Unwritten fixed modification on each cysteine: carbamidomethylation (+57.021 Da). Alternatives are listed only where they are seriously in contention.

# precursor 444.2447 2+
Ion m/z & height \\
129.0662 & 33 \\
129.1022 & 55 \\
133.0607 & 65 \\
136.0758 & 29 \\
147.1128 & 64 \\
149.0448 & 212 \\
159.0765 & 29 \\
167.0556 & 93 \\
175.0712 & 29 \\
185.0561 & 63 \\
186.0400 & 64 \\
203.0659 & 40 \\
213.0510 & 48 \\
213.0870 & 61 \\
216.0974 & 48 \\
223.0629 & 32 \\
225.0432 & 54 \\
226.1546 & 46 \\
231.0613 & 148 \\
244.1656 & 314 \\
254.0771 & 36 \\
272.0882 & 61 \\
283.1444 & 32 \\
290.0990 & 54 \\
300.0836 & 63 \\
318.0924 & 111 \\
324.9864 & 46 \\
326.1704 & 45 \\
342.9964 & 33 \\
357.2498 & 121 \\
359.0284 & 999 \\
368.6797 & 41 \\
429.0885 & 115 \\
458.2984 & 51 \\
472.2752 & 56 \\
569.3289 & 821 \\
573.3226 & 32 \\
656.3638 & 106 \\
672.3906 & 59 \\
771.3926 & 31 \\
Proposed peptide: TNVDTPLK, probability 90%
Mods: none
Monoisotopic mass: 886.4760 Da
Explained intensity: 10%
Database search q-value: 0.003
Protein match: Cell division cycle 5-like protein (CDC5L, Q99459)
Position in protein: 373-380
Cleavage: one end was not made by the enzyme
Residues whose order the peaks leave open: T1-N2, P6-L7
Fragment matches: [(357.2498, "y3"), (147.1128, "y1"), (672.3906, "y6"), (129.1022, "y1-H2O"), (458.2984, "y4"), (216.0974, "b2"), (573.3226, "y5")]

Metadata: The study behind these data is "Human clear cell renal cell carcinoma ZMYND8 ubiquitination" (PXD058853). Material from Homo sapiens was analysed. Sample conditions: strain: HEK293T; material: cell lysate immunoprecipitate; genotype: overexpression of tagged ZMYND8, ubiquitin and SPOP. Proteins were digested with trypsin. Data were collected on LTQ Orbitrap Elite. The software merged each recognised isotope cluster into one peak at charge 1.